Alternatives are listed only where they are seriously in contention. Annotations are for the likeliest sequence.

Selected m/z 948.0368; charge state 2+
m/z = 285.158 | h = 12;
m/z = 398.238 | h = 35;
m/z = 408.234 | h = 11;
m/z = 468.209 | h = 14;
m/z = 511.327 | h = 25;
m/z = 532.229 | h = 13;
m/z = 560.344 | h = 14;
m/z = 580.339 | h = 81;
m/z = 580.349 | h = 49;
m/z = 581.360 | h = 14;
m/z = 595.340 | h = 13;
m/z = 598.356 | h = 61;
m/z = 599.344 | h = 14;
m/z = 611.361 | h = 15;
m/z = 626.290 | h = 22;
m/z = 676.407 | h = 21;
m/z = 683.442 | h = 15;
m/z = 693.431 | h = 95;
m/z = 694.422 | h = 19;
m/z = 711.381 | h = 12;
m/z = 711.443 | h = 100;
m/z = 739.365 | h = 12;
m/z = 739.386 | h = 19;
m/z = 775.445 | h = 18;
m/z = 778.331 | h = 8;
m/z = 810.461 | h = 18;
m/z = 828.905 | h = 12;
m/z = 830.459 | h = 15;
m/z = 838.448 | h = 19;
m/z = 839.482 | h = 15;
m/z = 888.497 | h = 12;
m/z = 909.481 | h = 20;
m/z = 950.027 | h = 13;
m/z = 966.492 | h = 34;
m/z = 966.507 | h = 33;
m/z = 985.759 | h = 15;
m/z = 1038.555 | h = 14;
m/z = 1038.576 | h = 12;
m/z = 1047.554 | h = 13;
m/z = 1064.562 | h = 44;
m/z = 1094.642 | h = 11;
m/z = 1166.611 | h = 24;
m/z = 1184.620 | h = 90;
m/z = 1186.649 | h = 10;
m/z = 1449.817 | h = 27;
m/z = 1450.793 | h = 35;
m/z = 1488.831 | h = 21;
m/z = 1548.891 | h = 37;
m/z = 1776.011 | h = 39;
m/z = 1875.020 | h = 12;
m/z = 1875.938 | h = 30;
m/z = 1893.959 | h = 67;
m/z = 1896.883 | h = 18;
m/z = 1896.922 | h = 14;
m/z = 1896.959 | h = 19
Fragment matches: y10 = 888.50, y13 = 1184.62, b4 = 398.24, b5 = 511.33, b6 = 598.36, b7 = 711.44, b11 = 1094.64, b15 = 1449.82, b16 = 1548.89, b19 = 1776.01, y13-H2O = 1166.61, b6-H2O = 580.35, b7-H2O = 693.43, b7-NH3 = 694.42, int(VNA) = 285.16
Best match: IVNAISLPAQSAGNLVAGVT
Confidence in the match: 0.90
Modified residues: none
Calculated mass: 1894.0524 Da
Precursor error: +3.5 ppm
Backbone bonds with an ion: 9 of 19
From protein: Virion protein (A0A6M4B7P5)
Protein positions: 186-205
Measured neutral mass: 1894.059 Da
Residues whose order the peaks leave open: I1-A4, P8-Q10, A12-L15, A17-V19

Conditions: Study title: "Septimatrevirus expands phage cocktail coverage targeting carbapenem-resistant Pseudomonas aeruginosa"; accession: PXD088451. Proteolytic enzyme: trypsin. Mass spectrometer used: timsTOF HT.